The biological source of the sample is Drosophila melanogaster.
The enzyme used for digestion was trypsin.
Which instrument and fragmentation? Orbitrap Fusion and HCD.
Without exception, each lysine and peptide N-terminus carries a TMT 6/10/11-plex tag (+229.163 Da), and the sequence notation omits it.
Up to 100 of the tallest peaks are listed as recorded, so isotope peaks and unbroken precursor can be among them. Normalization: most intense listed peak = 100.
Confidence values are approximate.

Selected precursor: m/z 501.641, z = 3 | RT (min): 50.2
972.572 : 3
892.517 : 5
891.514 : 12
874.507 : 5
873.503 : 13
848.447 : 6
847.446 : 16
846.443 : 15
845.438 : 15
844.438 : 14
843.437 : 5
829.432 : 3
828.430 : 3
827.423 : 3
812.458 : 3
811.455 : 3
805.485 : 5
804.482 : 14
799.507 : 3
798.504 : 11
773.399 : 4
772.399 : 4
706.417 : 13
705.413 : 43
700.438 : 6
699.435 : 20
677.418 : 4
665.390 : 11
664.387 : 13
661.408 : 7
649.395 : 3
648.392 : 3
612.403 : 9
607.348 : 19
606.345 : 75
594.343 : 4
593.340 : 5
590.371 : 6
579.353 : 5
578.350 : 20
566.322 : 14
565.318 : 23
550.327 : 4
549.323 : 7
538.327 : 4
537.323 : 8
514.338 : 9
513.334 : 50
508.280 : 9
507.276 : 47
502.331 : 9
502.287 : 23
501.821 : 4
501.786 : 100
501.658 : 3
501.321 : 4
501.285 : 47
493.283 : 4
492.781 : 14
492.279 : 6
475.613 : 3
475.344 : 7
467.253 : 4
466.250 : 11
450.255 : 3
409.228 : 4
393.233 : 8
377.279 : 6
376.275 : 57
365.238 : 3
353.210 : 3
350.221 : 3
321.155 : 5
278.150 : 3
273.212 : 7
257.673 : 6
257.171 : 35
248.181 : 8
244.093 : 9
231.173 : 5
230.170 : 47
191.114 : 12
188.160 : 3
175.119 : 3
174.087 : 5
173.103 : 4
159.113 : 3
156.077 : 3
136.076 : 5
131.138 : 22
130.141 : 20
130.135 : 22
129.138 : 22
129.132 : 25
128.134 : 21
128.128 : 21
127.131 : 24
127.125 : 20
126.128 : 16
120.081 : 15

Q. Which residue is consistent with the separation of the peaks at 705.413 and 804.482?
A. The spacing of 99.069 matches valine (V), whose residue mass is 99.068.

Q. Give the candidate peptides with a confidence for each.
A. YNVVVSVHK (confidence 99%)

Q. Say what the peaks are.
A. reporter (126.128) | reporter (127.125) | reporter (127.131) | reporter (128.128) | reporter (128.134) | reporter (129.132) | reporter (129.138) | reporter (130.135) | reporter (130.141) | reporter (131.138) | Imm-Y (136.076) | tag ion (230.170) | tag ion 13C (231.173) | y2++ (257.171) | y2++ 13C (257.673) | y4++ (350.221) | a1 (365.238) | y1 (376.275) | y1 13C (377.279) | b1 (393.233) | b2 (507.276) | b2 13C (508.280) | y2 (513.334) | y2 13C (514.338) | a3 (578.350) | a3 13C (579.353) | b3 (606.345) | b3 13C (607.348) | y3 (612.403) | a4 (677.418) | y4 (699.435) | y4 13C (700.438) | b4 (705.413) | b4 13C (706.417) | y5 (798.504) | y5 13C (799.507) | b5 (804.482) | b5 13C (805.485) | b6-H2O (873.503) | b6-H2O 13C (874.507) | b6 (891.514) | b6 13C (892.517) | b7-H2O (972.572)

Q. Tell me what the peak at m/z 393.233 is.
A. What appears at m/z 393.233 is b1, namely the first residue (Y), charge 1+.